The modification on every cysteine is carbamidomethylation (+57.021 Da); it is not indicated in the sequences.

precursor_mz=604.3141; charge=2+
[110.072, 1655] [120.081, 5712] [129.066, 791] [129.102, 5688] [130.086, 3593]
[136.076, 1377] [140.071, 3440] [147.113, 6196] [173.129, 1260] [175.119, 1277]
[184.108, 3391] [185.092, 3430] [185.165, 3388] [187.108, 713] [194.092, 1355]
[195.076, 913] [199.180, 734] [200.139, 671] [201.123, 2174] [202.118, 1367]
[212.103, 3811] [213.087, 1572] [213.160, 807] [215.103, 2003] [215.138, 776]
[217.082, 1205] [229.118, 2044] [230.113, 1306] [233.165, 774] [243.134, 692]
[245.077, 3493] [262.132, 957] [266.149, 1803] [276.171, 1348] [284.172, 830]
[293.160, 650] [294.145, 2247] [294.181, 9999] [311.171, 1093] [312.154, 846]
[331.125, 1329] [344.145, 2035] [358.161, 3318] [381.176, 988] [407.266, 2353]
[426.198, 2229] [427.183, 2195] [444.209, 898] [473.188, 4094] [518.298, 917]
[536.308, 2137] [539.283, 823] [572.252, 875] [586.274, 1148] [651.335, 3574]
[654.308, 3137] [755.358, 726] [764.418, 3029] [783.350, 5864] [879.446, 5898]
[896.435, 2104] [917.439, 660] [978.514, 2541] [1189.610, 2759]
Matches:
1. QTVDLDEIFK, 0.99
Modifications: none
Precursor mass error: +0.4 ppm
Backbone bonds with an ion: 8 of 9
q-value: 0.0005
Neutral mass: 1206.614 Da
Explained peaks:
immonium F	120.081
y1-H2O	129.102
y1-NH3	130.086
y1	147.113
internal-TV-CO	173.129
internal-VD-CO	187.108
internal-TV	201.123
a2	202.118
b2-H2O	212.103
b2-NH3	213.087
internal-VD	215.103
internal-EI-CO	215.138
internal-DE-CO	217.082
internal-DL	229.118
b2	230.113
internal-EI	243.134
internal-DE	245.077
y2-H2O	276.171
y2	294.181
b3-H2O	311.171
b3-NH3	312.154
internal-DLD	344.145
internal-LDE	358.161
y3	407.266
b4-H2O	426.198
b4-NH3	427.183
b4	444.209
internal-DLDE	473.188
y4-H2O	518.298
y4	536.308
b5-H2O	539.283
y5	651.335
b6-H2O	654.308
y6	764.418
b7-H2O	783.350
y7	879.446
b8-H2O	896.435
y8	978.514

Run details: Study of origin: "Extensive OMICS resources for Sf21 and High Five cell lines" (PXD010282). Organisms in this study: Spodoptera frugiperda and Trichoplusia ni. Digest: trypsin. Fragment peaks have been charge-reduced to 1+ wherever their charge could be determined.